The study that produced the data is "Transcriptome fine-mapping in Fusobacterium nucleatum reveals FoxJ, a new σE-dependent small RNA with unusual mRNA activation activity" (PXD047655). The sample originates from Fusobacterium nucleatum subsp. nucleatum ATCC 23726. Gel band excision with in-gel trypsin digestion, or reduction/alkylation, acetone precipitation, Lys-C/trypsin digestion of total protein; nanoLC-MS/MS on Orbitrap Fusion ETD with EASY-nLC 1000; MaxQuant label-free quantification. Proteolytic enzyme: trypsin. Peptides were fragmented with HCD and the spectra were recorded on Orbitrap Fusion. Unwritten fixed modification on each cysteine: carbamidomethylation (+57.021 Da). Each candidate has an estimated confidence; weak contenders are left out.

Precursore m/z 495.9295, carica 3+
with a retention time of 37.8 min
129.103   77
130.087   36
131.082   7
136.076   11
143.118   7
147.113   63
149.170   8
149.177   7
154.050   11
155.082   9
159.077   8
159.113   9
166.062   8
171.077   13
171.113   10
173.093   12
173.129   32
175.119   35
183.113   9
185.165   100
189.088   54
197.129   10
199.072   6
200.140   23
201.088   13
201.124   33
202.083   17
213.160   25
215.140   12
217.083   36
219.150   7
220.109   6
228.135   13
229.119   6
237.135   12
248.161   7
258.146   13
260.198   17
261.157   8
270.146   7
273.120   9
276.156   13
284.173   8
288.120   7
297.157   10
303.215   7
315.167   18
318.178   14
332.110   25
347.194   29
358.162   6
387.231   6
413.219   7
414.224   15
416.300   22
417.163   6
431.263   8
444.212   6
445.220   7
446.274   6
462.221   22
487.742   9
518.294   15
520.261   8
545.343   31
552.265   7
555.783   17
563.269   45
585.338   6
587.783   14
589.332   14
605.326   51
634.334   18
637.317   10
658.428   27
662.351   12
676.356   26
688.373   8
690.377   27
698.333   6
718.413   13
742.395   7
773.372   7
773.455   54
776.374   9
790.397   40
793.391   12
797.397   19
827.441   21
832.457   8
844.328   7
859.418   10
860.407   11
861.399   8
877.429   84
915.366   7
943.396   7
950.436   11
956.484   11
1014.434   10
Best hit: VIVAM(+15.99)EHTSNGAIK
Probability correct: 0.99
Mods: oxidation on M5 | Theoretical neutral mass: 1484.7657 Da | Error: +0.6 ppm | Matched intensity: 26% | Bond coverage: 9 of 13 | Source protein: 3-oxoacid CoA-transferase, B subunit (dxnH2, D5RCS1) | Protein's organism: Fusobacterium nucleatum | Measured neutral mass: 1484.767 Da
Fragment annotation: 147.11 = y(1), 260.20 = y(2), 589.33 = y(6), 690.38 = y(7), 827.44 = y(8), 414.22 = y(8) 2+, 956.48 = y(9), 552.27 = y(10) 2+, 587.78 = y(11) 2+, 637.32 = y(12) 2+, 213.16 = b(2), 129.10 = y(1)-H2O, 130.09 = y(1)-NH3, 520.26 = y(10)-CH4SO 2+, 555.78 = y(11)-CH4SO 2+, 185.17 = a(2)
Further peaks fit a co-eluting peptide: ISNLTDAEK, charge 2, m/z 495.76; its peaks: 201.12 = b(2), 276.16 = y(2), 315.17 = b(3), 347.19 = y(3), 462.22 = y(4), 563.27 = y(5), 676.36 = y(6), 790.40 = y(7), 877.43 = y(8)